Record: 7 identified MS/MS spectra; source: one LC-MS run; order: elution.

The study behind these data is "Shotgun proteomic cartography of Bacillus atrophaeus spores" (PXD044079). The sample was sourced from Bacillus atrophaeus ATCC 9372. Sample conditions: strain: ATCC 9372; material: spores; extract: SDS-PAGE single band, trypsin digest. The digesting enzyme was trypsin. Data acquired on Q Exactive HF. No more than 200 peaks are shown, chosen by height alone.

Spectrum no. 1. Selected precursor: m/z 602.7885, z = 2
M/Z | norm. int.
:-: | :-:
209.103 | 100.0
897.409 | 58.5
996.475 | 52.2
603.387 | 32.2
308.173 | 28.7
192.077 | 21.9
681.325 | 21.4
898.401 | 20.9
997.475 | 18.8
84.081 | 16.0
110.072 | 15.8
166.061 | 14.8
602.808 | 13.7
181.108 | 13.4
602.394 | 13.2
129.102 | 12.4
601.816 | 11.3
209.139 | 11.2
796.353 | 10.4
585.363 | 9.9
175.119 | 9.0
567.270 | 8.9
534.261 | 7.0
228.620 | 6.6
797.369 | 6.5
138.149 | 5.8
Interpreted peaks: 175.119 y1, 534.261 y5, 681.325 y6, 796.353 y7, 897.409 y8, 996.475 y9, 567.270 y10++, 209.103 b2, 308.173 b3, 181.108 a2, 110.072 imm H, 997.475 y9 isotope
Best candidate: AHVTDFSNASR
Posterior probability: 0.99
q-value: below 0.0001
Taxon: Bacillus atrophaeus

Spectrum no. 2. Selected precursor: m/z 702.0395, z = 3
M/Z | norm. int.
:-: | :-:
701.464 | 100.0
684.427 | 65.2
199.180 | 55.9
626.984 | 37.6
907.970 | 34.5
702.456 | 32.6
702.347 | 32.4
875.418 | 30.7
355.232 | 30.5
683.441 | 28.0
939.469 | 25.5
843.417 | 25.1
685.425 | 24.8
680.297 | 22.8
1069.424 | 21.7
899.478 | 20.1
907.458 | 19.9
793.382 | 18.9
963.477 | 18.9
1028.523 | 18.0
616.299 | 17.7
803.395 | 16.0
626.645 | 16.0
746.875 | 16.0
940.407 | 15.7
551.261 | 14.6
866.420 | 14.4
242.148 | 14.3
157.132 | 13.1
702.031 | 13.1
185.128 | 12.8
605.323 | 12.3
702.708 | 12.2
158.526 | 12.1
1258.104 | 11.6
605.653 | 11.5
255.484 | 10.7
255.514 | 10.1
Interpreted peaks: 551.261 y4, 680.297 y5, 793.382 y6, 963.477 y8, 746.875 y13++, 875.418 y15++, 939.469 y16++, 626.645 y16+++, 616.299 y5-CH4SO, 843.417 y15-CH4SO++, 866.420 y15-H2O++, 199.180 a2
Best candidate: LIKEQGSQKEGLLEM[Oxidation]QTR
Posterior probability: 0.90
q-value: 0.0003
Taxon: Bacillus atrophaeus

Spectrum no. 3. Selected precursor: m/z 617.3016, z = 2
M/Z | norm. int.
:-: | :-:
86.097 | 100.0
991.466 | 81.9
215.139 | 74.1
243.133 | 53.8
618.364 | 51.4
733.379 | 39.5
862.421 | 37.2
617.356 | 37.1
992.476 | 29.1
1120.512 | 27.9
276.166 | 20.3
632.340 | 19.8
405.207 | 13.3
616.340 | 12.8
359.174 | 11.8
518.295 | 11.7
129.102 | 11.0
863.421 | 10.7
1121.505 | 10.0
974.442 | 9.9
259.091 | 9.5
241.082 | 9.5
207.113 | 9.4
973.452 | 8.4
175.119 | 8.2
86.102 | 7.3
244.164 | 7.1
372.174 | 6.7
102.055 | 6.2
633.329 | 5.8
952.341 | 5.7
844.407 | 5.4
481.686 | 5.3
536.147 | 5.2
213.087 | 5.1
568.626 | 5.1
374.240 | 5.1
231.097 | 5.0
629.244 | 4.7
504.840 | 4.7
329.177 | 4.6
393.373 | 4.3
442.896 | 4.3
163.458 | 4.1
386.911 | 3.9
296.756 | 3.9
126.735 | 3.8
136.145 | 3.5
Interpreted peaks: 175.119 y1, 276.166 y2, 405.207 y3, 518.295 y4, 632.340 y5, 733.379 y6, 862.421 y7, 991.466 y8, 1120.512 y9, 243.133 b2, 372.174 b3, 844.407 y7-H2O, 973.452 y8-H2O, 974.442 y8-NH3, 215.139 a2, 213.087 ET-H2O internal, 231.097 ET internal, 241.082 EE-H2O internal, 259.091 EE internal, 86.097 imm L/I, 102.055 imm E, 863.421 y7 isotope, 992.476 y8 isotope, 1121.505 y9 isotope
Best candidate: IEEETNLETR
Posterior probability: 0.99
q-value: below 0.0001
Taxon: Bacillus atrophaeus

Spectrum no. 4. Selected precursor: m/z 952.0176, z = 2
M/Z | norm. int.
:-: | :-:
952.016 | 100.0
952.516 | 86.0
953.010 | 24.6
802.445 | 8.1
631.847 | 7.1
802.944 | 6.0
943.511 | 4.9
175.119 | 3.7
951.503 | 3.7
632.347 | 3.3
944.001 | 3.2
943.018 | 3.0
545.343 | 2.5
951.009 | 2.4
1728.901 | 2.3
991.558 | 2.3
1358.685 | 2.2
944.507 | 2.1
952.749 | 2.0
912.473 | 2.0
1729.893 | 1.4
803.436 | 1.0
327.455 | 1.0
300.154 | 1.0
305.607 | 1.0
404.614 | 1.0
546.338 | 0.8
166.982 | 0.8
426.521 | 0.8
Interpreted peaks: 175.119 y1, 545.343 y4, 991.558 y8, 631.847 y10++, 802.445 y13++, 300.154 b3, 912.473 b8, 1358.685 b12, 1728.901 b15, 943.018 precursor-H2O++, 943.511 precursor-NH3++, 952.016 precursor++, 632.347 y10++ isotope, 802.944 y13++ isotope, 952.516 precursor++ isotope, 953.010 precursor++ 2nd isotope, 1729.893 b15 isotope
Best candidate: IADLLDRDVFAEKLER
Posterior probability: 0.90
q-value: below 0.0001
Taxon: Bacillus atrophaeus

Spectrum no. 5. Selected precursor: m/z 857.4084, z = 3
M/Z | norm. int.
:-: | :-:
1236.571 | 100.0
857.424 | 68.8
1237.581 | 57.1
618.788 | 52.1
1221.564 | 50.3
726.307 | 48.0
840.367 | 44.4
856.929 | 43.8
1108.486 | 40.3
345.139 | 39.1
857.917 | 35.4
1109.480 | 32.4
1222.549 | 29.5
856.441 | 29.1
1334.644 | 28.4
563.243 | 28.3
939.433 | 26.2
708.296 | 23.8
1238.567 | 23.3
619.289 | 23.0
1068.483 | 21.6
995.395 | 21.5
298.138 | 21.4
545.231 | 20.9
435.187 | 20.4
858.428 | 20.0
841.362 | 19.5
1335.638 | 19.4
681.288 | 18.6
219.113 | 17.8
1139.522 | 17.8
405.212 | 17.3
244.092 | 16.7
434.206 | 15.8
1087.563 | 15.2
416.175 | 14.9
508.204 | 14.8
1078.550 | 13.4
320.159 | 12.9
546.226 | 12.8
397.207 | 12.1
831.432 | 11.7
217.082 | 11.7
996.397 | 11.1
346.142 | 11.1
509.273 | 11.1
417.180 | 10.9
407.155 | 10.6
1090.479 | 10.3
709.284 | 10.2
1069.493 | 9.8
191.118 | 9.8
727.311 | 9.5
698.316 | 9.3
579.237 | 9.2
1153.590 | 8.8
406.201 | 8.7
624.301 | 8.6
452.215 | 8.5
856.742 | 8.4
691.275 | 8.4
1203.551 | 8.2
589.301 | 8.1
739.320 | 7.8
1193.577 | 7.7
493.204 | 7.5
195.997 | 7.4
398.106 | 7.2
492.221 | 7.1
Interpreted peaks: 509.273 y4, 624.301 y5, 739.320 y6, 840.367 y7, 939.433 y8, 1068.483 y9, 1139.522 y10, 1236.571 y11, 618.788 y11++, 995.395 b9, 1108.486 b10, 1221.564 b11, 1334.644 b12, 1090.479 b10-H2O, 546.226 b10-NH3++, 1203.551 b11-H2O, 217.082 DT internal, 244.092 DQ internal, 298.138 PAE internal, 397.207 PAEV internal, 407.155 DQY internal, 619.289 y11++ isotope, 996.397 b9 isotope, 1069.493 y9 isotope, 1109.480 b10 isotope, 1237.581 y11 isotope, 1335.638 b12 isotope
Best candidate: AKYEDGDTDLIIPAEVTDDQYAK
Posterior probability: 0.99
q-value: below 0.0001
Taxon: Bacillus atrophaeus

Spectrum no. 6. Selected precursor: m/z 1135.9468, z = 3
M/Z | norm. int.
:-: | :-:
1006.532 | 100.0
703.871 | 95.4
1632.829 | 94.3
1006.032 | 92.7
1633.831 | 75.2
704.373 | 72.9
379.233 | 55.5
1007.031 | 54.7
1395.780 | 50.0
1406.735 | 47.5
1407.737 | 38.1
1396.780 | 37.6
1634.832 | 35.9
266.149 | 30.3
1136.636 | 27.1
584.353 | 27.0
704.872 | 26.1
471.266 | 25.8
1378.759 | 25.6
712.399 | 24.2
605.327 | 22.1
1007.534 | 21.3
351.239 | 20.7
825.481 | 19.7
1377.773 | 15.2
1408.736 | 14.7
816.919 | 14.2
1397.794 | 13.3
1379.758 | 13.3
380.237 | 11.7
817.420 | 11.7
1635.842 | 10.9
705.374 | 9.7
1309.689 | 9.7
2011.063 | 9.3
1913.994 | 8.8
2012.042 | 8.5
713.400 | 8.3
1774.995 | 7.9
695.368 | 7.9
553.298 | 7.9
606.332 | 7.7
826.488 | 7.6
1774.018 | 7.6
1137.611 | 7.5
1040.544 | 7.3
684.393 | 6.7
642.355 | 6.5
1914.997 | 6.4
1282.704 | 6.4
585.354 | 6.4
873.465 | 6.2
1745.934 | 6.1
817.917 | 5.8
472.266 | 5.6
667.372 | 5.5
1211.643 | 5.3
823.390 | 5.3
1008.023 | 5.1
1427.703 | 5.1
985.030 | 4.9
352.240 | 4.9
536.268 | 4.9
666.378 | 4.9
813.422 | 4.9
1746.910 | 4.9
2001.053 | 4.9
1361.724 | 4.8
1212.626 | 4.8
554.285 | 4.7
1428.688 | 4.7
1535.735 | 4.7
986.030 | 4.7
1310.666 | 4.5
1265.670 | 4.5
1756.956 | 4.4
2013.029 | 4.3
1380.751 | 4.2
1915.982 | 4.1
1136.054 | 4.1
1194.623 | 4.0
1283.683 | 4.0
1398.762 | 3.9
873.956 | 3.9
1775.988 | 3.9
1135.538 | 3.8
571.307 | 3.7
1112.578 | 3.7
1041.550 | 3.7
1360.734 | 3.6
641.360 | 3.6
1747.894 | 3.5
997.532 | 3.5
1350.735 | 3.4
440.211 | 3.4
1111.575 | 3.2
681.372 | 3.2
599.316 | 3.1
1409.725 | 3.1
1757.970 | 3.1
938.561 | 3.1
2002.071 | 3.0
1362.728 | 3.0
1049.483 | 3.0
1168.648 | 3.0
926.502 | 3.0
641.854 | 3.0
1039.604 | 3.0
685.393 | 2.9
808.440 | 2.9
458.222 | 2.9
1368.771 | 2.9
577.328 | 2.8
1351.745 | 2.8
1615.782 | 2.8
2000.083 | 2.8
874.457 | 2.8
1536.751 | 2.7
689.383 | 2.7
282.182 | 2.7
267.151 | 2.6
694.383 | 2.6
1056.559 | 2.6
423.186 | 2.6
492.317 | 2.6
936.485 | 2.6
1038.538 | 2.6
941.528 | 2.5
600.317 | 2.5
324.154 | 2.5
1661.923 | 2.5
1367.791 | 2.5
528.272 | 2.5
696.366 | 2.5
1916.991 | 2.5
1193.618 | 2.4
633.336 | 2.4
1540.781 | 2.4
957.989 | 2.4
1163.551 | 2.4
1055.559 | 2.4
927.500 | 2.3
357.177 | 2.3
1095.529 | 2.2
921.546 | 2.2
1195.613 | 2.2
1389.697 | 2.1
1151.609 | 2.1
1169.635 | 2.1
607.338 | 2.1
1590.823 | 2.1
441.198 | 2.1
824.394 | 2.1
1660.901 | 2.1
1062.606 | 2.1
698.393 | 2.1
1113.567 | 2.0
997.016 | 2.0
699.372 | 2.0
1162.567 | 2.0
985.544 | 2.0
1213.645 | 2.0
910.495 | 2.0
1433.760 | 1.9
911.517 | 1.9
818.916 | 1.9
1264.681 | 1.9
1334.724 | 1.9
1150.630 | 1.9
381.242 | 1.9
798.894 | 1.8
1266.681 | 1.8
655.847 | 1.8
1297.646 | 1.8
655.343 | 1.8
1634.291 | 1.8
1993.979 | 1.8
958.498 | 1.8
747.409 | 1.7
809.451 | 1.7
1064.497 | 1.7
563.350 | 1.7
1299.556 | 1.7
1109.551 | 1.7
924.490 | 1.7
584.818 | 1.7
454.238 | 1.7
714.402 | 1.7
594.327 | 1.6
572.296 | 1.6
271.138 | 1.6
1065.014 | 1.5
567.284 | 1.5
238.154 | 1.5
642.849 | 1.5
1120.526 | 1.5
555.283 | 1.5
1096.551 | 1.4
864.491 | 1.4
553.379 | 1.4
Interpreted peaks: 471.266 y5, 584.353 y6, 699.372 y7, 813.422 y8, 926.502 y9, 1040.544 y10, 1111.575 y11, 1212.626 y12, 1309.689 y13, 655.343 y13++, 1406.735 y14, 703.871 y14++, 1632.829 y16, 816.919 y16++, 1745.934 y17, 873.465 y17++, 1913.994 y19, 2011.063 y20, 1006.032 y20++, 1361.724 y27++, 357.177 b3, 458.222 b4, 571.307 b5, 684.393 b6, 941.528 b8, 1055.559 b9, 1112.578 b10, 1211.643 b11, 1282.704 b12, 1395.780 b13, 698.393 b13++, 1660.901 b16, 1774.018 b17, 2000.083 b19, 454.238 y5-NH3, 681.372 y7-H2O, 1389.697 y14-NH3, 695.368 y14-NH3++, 1615.782 y16-NH3, 997.016 y20-H2O++, 997.532 y20-NH3++, 440.211 b4-H2O, 441.198 b4-NH3, 553.298 b5-H2O, 554.285 b5-NH3, 666.378 b6-H2O, 667.372 b6-NH3, 924.490 b8-NH3, 1038.538 b9-NH3, 1194.623 b11-NH3, 1264.681 b12-H2O, 1265.670 b12-NH3, 633.336 b12-NH3++, 1377.773 b13-H2O, 1378.759 b13-NH3, 689.383 b13-H2O++, 1756.956 b17-NH3, 1367.791 a13, 266.149 PPA internal, 271.138 NGV internal, 282.182 ALP internal, 324.154 PEP internal, 379.233 ALPP internal, 594.327 PPTANL internal, 605.327 PPALPE internal, 267.151 PPA internal isotope, 380.237 ALPP internal isotope, 381.242 ALPP internal 2nd isotope, 472.266 y5 isotope, 555.283 b5-NH3 isotope, 585.354 y6 isotope, 606.332 PPALPE internal isotope, 607.338 PPALPE internal 2nd isotope, 655.847 y13++ isotope, 685.393 b6 isotope, 704.373 y14++ isotope, 704.872 y14++ 2nd isotope, 705.374 y14++ 3rd isotope, 817.420 y16++ isotope, 817.917 y16++ 2nd isotope, 927.500 y9 isotope, 1006.532 y20++ isotope, 1007.031 y20++ 2nd isotope, 1007.534 y20++ 3rd isotope, 1041.550 y10 isotope, 1056.559 b9 isotope, 1266.681 b12-NH3 isotope, 1379.758 b13-NH3 isotope, 1380.751 b13-NH3 2nd isotope, 1396.780 b13 isotope, 1397.794 b13 2nd isotope, 1407.737 y14 isotope, 1408.736 y14 2nd isotope, 1633.831 y16 isotope, 1634.832 y16 2nd isotope, 1635.842 y16 3rd isotope, 1757.970 b17-NH3 isotope, 1914.997 y19 isotope
Best candidate: QVETILKENGVALPPALPEPPTANLNDIPAGAR
Posterior probability: 0.99
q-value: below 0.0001
Taxon: Bacillus atrophaeus

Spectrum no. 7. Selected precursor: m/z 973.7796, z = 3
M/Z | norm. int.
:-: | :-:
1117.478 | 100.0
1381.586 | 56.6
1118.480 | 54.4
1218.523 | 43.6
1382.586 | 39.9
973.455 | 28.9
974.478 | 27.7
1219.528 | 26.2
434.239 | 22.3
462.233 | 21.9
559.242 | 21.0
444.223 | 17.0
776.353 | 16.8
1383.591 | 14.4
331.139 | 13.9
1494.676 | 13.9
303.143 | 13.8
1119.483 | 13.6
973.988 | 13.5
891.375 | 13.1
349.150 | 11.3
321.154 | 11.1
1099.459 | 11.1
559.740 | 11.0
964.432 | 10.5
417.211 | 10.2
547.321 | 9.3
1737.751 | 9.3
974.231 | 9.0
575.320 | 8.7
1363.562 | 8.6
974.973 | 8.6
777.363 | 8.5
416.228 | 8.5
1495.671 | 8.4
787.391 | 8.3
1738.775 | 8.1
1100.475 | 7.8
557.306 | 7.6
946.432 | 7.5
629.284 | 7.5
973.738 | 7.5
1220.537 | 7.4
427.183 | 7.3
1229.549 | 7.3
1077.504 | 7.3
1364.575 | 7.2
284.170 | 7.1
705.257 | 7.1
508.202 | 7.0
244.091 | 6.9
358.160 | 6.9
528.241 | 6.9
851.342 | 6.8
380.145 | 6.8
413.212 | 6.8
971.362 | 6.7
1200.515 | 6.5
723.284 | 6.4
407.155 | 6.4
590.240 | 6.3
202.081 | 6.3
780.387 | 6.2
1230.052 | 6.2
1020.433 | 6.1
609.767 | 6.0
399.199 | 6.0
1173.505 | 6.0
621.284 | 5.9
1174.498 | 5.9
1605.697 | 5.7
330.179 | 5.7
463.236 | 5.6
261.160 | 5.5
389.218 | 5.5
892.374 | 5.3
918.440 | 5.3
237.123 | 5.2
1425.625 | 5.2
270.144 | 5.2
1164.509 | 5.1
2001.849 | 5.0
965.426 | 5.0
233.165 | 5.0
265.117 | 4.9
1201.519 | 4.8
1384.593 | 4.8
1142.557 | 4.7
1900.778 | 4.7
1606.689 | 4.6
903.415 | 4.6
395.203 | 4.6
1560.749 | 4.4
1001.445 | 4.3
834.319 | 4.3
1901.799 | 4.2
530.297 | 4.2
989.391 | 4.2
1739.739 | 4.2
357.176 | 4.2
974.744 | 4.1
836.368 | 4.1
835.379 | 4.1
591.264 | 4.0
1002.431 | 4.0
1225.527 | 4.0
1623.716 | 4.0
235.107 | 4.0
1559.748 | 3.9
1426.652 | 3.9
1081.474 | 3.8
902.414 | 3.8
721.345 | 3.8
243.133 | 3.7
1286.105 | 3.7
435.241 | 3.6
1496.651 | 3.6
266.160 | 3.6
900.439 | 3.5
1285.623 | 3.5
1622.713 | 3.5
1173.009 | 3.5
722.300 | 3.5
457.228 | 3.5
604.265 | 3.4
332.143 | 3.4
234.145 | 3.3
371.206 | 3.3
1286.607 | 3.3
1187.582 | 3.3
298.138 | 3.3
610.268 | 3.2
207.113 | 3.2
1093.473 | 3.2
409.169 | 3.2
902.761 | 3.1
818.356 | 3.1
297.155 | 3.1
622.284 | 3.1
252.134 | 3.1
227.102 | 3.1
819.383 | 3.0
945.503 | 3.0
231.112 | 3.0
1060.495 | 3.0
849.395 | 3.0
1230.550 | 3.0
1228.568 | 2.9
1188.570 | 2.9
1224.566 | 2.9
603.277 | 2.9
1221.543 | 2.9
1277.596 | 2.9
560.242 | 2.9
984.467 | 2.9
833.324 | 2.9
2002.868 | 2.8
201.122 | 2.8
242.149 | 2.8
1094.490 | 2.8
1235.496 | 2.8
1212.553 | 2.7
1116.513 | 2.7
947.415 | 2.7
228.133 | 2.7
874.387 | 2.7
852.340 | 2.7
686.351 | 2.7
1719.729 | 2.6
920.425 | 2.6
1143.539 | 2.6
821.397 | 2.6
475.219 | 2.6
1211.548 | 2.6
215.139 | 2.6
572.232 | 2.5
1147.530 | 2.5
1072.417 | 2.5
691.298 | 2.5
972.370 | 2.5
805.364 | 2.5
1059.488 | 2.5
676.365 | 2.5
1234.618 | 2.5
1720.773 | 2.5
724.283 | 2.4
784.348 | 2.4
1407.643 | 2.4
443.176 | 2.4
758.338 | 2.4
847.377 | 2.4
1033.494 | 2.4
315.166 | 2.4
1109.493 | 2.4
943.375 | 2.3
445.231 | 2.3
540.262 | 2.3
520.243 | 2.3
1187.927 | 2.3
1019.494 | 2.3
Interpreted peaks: 284.170 y2, 413.212 y3, 207.113 y3++, 528.241 y4, 629.284 y5, 776.353 y6, 891.375 y7, 1020.433 y8, 1117.478 y9, 559.242 y9++, 1218.523 y10, 609.767 y10++, 1381.586 y11, 691.298 y11++, 1494.676 y12, 1622.713 y13, 1737.751 y14, 2001.849 y16, 1001.445 y16++, 1173.009 y19++, 1229.549 y20++, 1286.105 y21++, 202.081 b3, 349.150 b4, 462.233 b5, 575.320 b6, 819.383 b8, 918.440 b9, 1019.494 b10, 1425.625 b13, 266.160 y2-H2O, 395.203 y3-H2O, 758.338 y6-H2O, 1002.431 y8-H2O, 1099.459 y9-H2O, 1200.515 y10-H2O, 1363.562 y11-H2O, 1605.697 y13-NH3, 1719.729 y14-H2O, 1164.509 y19-NH3++, 1277.596 y21-NH3++, 331.139 b4-H2O, 444.223 b5-H2O, 557.306 b6-H2O, 686.351 b7-H2O, 900.439 b9-H2O, 1407.643 b13-H2O, 321.154 a4, 434.239 a5, 547.321 a6, 201.122 VT internal, 215.139 IE-CO internal, 227.102 PE internal, 233.165 FL-CO internal, 235.107 SF internal, 237.123 TY-CO internal, 242.149 QI internal, 243.133 IE internal, 244.091 DQ internal, 261.160 FL internal, 265.117 TY internal, 357.176 DQI internal, 358.160 IED internal, 380.145 TYD internal, 407.155 YDQ internal, 443.176 TPED internal, 457.228 IEDV internal, 508.202 TYDQ internal, 590.240 PEDFT internal, 332.143 b4-H2O isotope, 435.241 a5 isotope, 445.231 b5-H2O isotope, 463.236 b5 isotope, 559.740 y9++ isotope, 560.242 y9++ 2nd isotope, 610.268 y10++ isotope, 777.363 y6 isotope, 892.374 y7 isotope, 1118.480 y9 isotope, 1119.483 y9 2nd isotope, 1173.505 y19++ isotope, 1201.519 y10-H2O isotope, 1219.528 y10 isotope, 1220.537 y10 2nd isotope, 1221.543 y10 3rd isotope, 1230.052 y20++ isotope, 1230.550 y20++ 2nd isotope, 1286.607 y21++ isotope, 1364.575 y11-H2O isotope, 1382.586 y11 isotope, 1383.591 y11 2nd isotope, 1384.593 y11 3rd isotope, 1495.671 y12 isotope, 1606.689 y13-NH3 isotope, 1623.716 y13 isotope, 2002.868 y16 isotope
Best candidate: GGSFLIEDVTYDQIYTPEDFTDEHK
Posterior probability: 0.99
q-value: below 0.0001
Taxon: Bacillus atrophaeus